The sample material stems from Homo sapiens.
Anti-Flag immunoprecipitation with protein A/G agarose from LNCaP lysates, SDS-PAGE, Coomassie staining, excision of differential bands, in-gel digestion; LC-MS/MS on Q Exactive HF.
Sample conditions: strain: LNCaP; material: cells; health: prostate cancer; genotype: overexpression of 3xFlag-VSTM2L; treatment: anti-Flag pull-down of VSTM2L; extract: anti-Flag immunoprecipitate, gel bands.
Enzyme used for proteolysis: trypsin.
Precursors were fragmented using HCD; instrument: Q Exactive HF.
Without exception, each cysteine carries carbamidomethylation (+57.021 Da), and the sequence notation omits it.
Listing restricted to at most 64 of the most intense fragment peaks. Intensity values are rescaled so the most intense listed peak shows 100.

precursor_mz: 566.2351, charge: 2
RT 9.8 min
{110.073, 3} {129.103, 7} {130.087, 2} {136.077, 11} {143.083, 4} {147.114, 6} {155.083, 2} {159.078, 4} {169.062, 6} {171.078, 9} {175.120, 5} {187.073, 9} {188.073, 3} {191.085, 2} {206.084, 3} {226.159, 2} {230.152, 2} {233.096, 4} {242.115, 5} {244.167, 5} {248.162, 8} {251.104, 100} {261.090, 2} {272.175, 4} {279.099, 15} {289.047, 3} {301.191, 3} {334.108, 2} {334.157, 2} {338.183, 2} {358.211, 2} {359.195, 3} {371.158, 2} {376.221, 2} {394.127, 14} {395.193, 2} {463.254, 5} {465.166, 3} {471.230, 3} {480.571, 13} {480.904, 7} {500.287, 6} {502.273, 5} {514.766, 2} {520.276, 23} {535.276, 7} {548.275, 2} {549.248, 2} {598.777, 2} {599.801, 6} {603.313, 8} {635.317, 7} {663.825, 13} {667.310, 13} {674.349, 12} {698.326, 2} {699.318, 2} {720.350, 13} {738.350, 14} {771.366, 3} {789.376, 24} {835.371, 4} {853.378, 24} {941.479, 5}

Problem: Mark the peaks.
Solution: 129.10 = y1-18; 130.09 = y1-17; 136.08 = Imm-Y; 147.11 = y1; 159.08 = internal DA-28; 187.07 = internal DA; 230.15 = y2-18; 248.16 = y2; 251.10 = a2; 261.09 = b2-18; 279.10 = b2; 334.11 = internal DAM[+15.9949]; 334.16 = y6^2+; 358.21 = y3-18; 359.20 = y3-17; 376.22 = y3; 394.13 = b3; 463.25 = y4; 465.17 = b4; 520.28 = y5; 603.31 = y6-64; 667.31 = y6; 674.35 = y7-64; 738.35 = y7; 789.38 = y8-64; 835.37 = y8-18; 853.38 = y8

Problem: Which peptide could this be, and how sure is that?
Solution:
1) DYDAM[+15.9949]GSQTK (confidence 99%)

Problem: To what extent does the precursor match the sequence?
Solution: Calc. m/z 566.2348, error +0.6 ppm.

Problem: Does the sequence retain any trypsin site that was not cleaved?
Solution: Count: 0.

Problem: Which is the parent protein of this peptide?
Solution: RuvB-like 2 (RUVBL2, Q9Y230), residues 214 to 223.

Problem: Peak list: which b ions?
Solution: b2, b3 and b4.